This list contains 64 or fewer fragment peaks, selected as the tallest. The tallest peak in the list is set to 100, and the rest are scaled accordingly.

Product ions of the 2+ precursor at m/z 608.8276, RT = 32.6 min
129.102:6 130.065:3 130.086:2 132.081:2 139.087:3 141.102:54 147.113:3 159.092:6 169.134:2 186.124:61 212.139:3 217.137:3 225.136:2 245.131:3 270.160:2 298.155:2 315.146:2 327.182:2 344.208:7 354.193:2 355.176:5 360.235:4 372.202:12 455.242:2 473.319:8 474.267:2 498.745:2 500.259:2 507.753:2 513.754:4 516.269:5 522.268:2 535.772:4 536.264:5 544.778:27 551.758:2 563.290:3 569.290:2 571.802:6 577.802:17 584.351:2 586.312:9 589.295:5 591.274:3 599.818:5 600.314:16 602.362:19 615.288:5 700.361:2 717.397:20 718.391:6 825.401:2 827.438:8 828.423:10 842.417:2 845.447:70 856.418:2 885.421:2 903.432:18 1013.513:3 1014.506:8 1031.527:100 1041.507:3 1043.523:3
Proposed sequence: (+57.02)-KWQDELGRK [60%]; or K(+57.02)WQDELGRK [25%]
From protein: 60S ribosomal protein L3 (LOC113506956, A0A7E5WYP5)
Species: Trichoplusia ni
Marked peaks for the leading candidate:
129.102 → y1-H2O+
130.086 → y1-NH3+
147.113 → y1+
159.092 → W immonium
186.124 → b1+
315.146 → internal WQ
344.208 → a2+
354.193 → b2-H2O+
355.176 → b2-NH3+
360.235 → y3+
372.202 → b2+
473.319 → y4+
500.259 → b3+
507.753 → y8-NH3++
516.269 → y8++
535.772 → b8++
584.351 → y5-H2O+
599.818 → precursor-H2O++
600.314 → precursor-NH3++
602.362 → y5+
615.288 → b4+
700.361 → y6-NH3+
827.438 → y7-H2O+
828.423 → y7-NH3+
845.447 → y7+
1013.513 → y8-H2O+
1014.506 → y8-NH3+
1031.527 → y8+

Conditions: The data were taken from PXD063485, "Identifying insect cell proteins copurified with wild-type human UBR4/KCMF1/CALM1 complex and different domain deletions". The analysed material came from Trichoplusia ni. Complexes overexpressed in High Five cells, purified by HisTrap and size-exclusion chromatography; in-solution urea denaturation, DTT/IAA, digestion with trypsin, LysC or AspN (semi-specific N-terminal search); Orbitrap Exploris 480. Proteins were digested with trypsin. Data were collected with HCD fragmentation on Orbitrap Exploris 480.